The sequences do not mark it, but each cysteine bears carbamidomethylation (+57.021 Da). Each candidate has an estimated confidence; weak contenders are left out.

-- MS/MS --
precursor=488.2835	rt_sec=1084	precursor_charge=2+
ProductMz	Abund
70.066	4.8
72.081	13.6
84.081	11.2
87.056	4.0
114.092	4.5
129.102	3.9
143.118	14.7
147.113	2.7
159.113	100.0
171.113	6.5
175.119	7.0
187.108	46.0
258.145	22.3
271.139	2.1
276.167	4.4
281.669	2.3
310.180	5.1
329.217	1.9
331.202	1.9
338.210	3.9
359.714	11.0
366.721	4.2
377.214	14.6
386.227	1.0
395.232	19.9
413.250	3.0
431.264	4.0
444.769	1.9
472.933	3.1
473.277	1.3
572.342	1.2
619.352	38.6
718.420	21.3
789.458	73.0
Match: SVAVK(+114.04)TTR (secure, 99%)
Modifications: a diglycine remnant of ubiquitin on K5; Theoretical neutral mass: 974.5509 Da; Precursor error: +1.6 ppm; Backbone bonds with an ion: 7 of 7; Precursor neutral mass: 974.552 Da; Residues whose order the peaks leave open: none
Fragment matches: a2 = 159.113 | y6 = 789.458 | b2 = 187.108 | y4 = 619.352 | b3 = 258.145 | y5 = 718.420 | y6^2 = 395.232 | internal-VA-CO = 143.118 | y3 = 377.214 | V immonium = 72.081 | y5^2 = 359.714 | y1 = 175.119 | internal-VA = 171.113 | y4^2 = 310.180 | y2 = 276.167 | internal-AVK(+114.04) = 413.250 | y7^2 = 444.769 | y6-H2O^2 = 386.227

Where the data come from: The sample derives from Mus musculus. Experimental condition: material: macrophages; treatment: vehicle (PBS); extract: K-ε-GG ubiquitin remnant peptide enrichment. Proteins were subjected to digestion with trypsin. MS instrument: Q Exactive | fragmentation: HCD.